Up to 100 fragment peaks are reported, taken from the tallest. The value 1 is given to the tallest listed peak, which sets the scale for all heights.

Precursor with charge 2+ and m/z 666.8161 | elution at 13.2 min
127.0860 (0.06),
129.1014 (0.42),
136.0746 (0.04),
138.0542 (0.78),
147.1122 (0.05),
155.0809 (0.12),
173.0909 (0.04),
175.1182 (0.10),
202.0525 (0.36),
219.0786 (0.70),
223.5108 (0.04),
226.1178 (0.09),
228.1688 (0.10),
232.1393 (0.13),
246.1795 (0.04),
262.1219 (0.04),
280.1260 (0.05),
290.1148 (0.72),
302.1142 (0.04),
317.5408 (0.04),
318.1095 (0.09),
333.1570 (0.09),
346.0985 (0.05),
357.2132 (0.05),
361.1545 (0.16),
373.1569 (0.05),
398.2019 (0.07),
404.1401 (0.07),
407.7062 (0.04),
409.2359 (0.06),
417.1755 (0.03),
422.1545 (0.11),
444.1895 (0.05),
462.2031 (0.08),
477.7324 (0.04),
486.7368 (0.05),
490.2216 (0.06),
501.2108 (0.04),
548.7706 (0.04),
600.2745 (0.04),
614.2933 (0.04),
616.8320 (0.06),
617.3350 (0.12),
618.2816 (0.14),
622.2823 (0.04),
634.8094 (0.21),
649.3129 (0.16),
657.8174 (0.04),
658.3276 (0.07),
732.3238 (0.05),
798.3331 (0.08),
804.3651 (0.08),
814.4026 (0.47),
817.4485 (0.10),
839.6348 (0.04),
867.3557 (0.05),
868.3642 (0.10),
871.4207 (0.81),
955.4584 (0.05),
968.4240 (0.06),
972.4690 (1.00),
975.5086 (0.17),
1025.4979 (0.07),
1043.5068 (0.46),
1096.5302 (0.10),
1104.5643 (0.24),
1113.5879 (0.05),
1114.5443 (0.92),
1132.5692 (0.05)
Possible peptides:
1) AM[+15.9949]AATGPVQEEGR (prob. 99%)
Monoisotopic mass: 1331.6140 Da
Precursor mass error: +2.8 ppm
Share of listed intensity explained: 63%
Bond coverage: 9 of 12
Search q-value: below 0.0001
Measured neutral mass: 1331.618 Da
Fragment ions: b2-CH4SO at 155.0809, int AT at 173.0909, y1 at 175.1182, b2 at 219.0786, b3-CH4SO at 226.1178, y2 at 232.1393, a3 at 262.1219, b3 at 290.1148, a4 at 333.1570, b4 at 361.1545, b5-CH4SO at 398.2019, y7(2+) at 407.7062, b5-H2O at 444.1895, b5 at 462.2031, y9-H2O(2+) at 477.7324, y9(2+) at 486.7368, y4 at 490.2216, b6-H2O at 501.2108, y11-H2O(2+) at 548.7706, y5-H2O at 600.2745, y5 at 618.2816, y12-H2O(2+) at 622.2823, precursor-CH4SO(2+) at 634.8094, y7 at 814.4026, y8 at 871.4207, y9 at 972.4690, y10-H2O at 1025.4979, y10 at 1043.5068, y11-H2O at 1096.5302, y11 at 1114.5443

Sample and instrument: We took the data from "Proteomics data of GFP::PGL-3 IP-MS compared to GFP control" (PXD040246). Species sampled: Caenorhabditis elegans. Sample details: material: embryos; treatment: heat stress (26 °C); extract: GFP-Trap immunoprecipitation. Digestion enzyme: trypsin. The instrument in this experiment was Orbitrap Exploris 480; ions were fragmented by HCD.